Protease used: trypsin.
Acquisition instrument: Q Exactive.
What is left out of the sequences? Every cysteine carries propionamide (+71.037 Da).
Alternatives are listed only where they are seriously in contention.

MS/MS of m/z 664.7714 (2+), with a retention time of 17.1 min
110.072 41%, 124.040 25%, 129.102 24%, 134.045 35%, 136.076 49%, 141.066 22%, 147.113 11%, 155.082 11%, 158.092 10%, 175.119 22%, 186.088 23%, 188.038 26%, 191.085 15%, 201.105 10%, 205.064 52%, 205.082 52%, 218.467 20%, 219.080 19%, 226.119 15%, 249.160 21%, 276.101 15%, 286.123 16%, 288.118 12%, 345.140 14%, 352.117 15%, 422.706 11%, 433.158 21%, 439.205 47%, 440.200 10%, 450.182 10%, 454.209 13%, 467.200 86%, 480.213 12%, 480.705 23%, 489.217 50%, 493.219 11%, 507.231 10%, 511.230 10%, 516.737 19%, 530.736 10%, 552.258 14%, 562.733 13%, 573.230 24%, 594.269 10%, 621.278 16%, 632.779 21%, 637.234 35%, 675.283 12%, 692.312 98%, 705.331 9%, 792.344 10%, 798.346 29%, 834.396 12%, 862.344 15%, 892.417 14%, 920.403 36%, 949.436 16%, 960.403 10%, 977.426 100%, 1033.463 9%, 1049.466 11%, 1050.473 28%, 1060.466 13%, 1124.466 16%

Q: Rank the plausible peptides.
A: ANSGHPGAPMGM[+15.9949]AD
Reliability: 99%
Also possible: none found

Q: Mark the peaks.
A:
134.045  y1
205.082  y2
352.117  y3
637.234  y6
862.344  y9
186.088  b2
467.200  b5
621.278  b7
692.312  b8
920.403  b10
977.426  b11
489.217  b11(2+)
1124.466  b12
562.733  b12(2+)
288.118  y3-CH4SO
345.140  y4-CH4SO
798.346  y9-CH4SO
675.283  b8-NH3
960.403  b11-NH3
480.213  b11-H2O(2+)
480.705  b11-NH3(2+)
1060.466  b12-CH4SO
158.092  a2
439.205  a5
949.436  a11
155.082  internal-PG
191.085  internal-M[+15.9949]A-CO
205.064  internal-GM[+15.9949]
219.080  internal-M[+15.9949]A
226.119  internal-PGA
276.101  internal-GM[+15.9949]A
286.123  internal-PMG
433.158  internal-PMGM[+15.9949]
454.209  internal-PGAPM
511.230  internal-PGAPMG
110.072  imm H